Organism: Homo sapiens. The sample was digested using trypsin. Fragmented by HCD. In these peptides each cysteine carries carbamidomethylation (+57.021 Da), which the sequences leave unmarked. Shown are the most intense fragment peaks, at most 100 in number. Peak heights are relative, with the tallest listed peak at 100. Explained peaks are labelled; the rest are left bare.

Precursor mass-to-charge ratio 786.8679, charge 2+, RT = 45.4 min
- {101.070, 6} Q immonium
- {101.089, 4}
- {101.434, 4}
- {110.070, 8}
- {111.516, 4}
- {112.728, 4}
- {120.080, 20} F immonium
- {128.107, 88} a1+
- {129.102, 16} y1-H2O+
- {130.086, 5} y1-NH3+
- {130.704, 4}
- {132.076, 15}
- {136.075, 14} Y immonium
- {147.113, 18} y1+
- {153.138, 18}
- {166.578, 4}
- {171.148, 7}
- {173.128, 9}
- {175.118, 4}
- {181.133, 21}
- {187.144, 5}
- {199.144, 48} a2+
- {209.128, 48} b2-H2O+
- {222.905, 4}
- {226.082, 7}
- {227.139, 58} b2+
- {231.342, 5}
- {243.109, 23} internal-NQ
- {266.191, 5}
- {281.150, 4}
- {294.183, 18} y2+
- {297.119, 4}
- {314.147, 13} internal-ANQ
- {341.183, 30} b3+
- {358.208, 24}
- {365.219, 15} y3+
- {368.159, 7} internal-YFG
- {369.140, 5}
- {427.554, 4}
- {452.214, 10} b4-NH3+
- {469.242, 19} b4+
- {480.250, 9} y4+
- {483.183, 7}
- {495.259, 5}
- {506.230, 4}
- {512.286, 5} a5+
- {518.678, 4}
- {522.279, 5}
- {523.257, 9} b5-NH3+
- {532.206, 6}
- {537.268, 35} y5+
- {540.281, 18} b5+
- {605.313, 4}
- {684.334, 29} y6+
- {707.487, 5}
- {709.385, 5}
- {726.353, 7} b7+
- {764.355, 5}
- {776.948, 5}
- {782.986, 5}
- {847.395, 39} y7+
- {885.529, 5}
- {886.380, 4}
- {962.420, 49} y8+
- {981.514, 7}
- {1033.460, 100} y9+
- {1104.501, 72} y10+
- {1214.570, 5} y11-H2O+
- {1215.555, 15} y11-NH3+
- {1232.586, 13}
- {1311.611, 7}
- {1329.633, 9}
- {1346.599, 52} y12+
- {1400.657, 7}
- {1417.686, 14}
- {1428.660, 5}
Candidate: (ac)-LANQAADYFGDAFK [99%]
Formula: C72H101N17O23 | Calculated mass: 1571.7256 Da | Precursor error: -2.8 ppm | Bond coverage: 12 of 13 | Observed mass: 1571.721 Da | Stretches of unproven order: L1-A2